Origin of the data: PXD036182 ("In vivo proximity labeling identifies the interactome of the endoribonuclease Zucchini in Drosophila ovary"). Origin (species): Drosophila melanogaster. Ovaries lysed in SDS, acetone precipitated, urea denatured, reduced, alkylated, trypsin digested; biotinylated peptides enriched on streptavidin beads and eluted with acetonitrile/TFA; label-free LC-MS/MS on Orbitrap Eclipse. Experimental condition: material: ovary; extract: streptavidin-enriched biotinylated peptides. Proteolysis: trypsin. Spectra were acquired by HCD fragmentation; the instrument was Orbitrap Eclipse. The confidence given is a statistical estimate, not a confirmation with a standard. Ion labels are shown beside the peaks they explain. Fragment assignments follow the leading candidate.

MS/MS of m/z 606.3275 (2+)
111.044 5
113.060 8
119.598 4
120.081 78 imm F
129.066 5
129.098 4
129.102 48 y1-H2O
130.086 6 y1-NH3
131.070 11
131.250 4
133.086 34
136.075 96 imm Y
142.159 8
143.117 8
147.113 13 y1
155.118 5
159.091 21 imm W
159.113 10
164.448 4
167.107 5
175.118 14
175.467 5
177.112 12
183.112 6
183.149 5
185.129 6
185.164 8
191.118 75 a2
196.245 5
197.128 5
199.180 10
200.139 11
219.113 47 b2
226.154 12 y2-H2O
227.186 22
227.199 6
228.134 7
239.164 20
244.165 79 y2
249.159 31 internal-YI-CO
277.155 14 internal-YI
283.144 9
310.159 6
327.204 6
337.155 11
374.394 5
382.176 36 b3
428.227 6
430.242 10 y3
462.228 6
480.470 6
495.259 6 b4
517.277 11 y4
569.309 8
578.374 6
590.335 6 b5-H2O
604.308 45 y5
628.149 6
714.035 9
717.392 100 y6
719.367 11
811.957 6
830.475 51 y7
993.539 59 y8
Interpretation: AFYILSSWPK
Confidence: firm
Alternatives: -
Theoretical neutral mass: 1210.6386 Da
Precursor mass error: +1.5 ppm
Matched intensity: 70%
Backbone bonds with an ion: 8 of 9
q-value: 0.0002
Observed mass: 1210.640 Da
Order not fixed by the main ion series: A1-F2